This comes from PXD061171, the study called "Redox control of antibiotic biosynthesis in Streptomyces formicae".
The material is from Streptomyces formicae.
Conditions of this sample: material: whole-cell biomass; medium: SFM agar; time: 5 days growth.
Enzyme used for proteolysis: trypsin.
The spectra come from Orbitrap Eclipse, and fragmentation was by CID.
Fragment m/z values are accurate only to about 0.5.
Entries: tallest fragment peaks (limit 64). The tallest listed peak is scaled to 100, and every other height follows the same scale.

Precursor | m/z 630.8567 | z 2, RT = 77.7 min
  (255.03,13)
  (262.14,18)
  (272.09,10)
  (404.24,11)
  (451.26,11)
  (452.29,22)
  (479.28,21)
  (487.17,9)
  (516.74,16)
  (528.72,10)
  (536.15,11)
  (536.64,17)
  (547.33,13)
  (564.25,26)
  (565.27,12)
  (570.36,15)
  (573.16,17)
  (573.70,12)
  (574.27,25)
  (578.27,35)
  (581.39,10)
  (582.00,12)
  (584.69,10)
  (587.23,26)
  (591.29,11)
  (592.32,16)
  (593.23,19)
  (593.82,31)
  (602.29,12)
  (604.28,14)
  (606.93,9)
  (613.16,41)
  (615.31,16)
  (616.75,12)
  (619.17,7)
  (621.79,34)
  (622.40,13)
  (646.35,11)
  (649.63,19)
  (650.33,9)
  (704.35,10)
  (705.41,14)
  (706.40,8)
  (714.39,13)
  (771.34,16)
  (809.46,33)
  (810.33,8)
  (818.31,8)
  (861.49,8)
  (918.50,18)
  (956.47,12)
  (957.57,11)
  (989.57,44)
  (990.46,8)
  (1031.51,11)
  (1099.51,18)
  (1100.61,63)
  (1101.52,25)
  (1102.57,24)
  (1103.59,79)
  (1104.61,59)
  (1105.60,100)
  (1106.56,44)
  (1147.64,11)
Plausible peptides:
* [TMTpro]-FYVGFAPR 99%
Elemental formula: C56[13C]7H90N12[15N]2O13
Share of listed intensity explained: 21%
Backbone bonds with an ion: 6 of 7
Measured neutral mass: 1259.699 Da
Residues whose order the peaks leave open: P7-R8
Identified fragments: 272.09 y2, 452.29 b1, 547.33 y5, 587.23 a2, 615.31 b2, 621.79 precursor-H2O(2+), 646.35 y6, 714.39 b3, 771.34 b4, 809.46 y7, 810.33 y7 isotope, 918.50 b5, 989.57 b6, 990.46 b6 isotope